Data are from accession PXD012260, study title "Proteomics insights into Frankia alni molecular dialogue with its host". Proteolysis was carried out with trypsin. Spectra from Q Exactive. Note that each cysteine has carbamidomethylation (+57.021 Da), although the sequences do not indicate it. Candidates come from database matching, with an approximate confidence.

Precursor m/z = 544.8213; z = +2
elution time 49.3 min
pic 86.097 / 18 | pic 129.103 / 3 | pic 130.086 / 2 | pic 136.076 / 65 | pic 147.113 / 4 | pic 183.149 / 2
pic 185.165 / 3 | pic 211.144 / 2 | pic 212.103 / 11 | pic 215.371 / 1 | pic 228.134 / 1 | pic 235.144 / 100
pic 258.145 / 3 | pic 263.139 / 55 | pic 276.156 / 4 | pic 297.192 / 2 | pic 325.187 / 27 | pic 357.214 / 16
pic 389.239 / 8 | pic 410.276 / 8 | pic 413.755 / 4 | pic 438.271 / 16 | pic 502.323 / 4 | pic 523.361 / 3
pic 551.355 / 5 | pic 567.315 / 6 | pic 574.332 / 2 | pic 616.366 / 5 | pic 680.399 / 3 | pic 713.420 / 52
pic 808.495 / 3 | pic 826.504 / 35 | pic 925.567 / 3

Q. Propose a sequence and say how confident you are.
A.
  YVLPNIIEK, very strong

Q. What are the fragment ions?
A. {"Imm-L/I": 86.097, "y1-H2O": 129.103, "y1-NH3": 130.086, "Imm-Y": 136.076, "y1": 147.113, "int(LP-CO)": 183.149, "int(LP)": 211.144, "int(PN)": 212.103, "int(NI)": 228.134, "a2": 235.144, "y2-H2O": 258.145, "b2": 263.139, "y2": 276.156, "int(LPN)": 325.187, "y6++": 357.214, "y3": 389.239, "y7++": 413.755, "int(LPNI)": 438.271, "y4": 502.323, "int(PNIIE)": 567.315, "y5": 616.366, "y6": 713.420, "y7-H2O": 808.495, "y7": 826.504, "y8": 925.567}

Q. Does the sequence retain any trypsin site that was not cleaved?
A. No missed sites.

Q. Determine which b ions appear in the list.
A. b2.

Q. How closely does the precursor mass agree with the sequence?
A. m/z (calc) = 544.8211; error = +0.3 ppm.